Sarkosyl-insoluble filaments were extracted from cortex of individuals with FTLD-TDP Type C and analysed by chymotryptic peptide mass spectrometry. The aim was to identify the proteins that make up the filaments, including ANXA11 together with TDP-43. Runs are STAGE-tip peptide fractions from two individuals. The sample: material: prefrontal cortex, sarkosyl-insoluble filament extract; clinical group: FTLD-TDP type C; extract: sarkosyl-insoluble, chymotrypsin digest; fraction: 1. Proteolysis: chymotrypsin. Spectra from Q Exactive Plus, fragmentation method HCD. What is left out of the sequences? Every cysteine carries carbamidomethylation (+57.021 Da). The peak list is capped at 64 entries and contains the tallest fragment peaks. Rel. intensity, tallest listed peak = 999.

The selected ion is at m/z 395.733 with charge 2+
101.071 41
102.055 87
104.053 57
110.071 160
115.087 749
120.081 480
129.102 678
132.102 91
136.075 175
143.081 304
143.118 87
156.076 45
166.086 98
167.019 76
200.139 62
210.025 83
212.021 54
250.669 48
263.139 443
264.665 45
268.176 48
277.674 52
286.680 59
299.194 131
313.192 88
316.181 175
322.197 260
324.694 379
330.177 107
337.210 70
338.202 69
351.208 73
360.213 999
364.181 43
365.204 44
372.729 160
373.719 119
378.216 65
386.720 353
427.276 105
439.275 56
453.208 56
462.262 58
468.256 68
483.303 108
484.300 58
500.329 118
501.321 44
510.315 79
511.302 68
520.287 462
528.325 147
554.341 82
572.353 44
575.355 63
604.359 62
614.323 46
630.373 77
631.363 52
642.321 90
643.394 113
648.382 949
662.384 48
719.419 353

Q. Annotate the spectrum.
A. {"a2": 115.087, "immonium F": 120.081, "b2": 143.081, "y1": 166.086, "int(AK)": 200.139, "y2": 263.139, "b5(2+)": 264.665, "b6(2+)": 313.192, "y5-NH3(2+)": 316.181, "y5(2+)": 324.694, "y6-H2O(2+)": 351.208, "y6(2+)": 360.213, "b4": 427.276, "int(KRTP)": 483.303, "a5": 500.329, "b5-H2O": 510.315, "b5-NH3": 511.302, "y4": 520.287, "b5": 528.325, "y5-H2O": 630.373, "y5": 648.382, "y6": 719.419}

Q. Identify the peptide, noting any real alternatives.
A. AAKRTPF
Estimated confidence: high
Runners-up: none found

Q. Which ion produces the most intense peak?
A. m/z 360.213: y6(2+), the last 6 residues (AKRTPF), charge 2+.